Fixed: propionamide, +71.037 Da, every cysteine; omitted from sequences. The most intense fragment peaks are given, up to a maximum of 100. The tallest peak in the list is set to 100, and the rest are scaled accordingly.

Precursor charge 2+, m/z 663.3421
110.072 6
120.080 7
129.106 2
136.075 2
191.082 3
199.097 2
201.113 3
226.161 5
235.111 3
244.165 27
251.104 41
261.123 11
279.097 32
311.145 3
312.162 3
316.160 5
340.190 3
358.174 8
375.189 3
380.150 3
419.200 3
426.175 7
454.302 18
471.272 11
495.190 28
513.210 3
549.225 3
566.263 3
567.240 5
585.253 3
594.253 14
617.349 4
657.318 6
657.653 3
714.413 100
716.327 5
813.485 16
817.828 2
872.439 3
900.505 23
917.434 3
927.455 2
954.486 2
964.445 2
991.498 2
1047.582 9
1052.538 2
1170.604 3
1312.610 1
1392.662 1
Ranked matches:
1) DYFSVPYPLPK, high, 99%
PTMs: none
Theoretical neutral mass: 1324.6703 Da
Precursor error: -0.5 ppm
Bond coverage: 6 of 10
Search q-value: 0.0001
Source protein: Aminopeptidase (npepps, A0A8C4HM82)
Taxon: Dicentrarchus labrax
Neutral mass: 1324.670 Da
Order not shown by the fragments: D1-Y2, P6-Y7, P8-L9, P10-K11
Assigned peaks:
F immonium	120.080
Y immonium	136.075
y2	244.165
a2	251.104
internal PY	261.123
b2	279.097
internal PYP	358.174
y4	454.302
b4-H2O	495.190
b5-H2O	594.253
y6	714.413
y7	813.485
y8	900.505
y9	1047.582

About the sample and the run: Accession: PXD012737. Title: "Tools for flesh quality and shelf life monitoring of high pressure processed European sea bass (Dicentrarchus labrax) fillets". Species of origin: Dicentrarchus labrax. Experimental condition: run type: pooled QC. Proteins were digested with trypsin. Source instrument: TripleTOF 5600.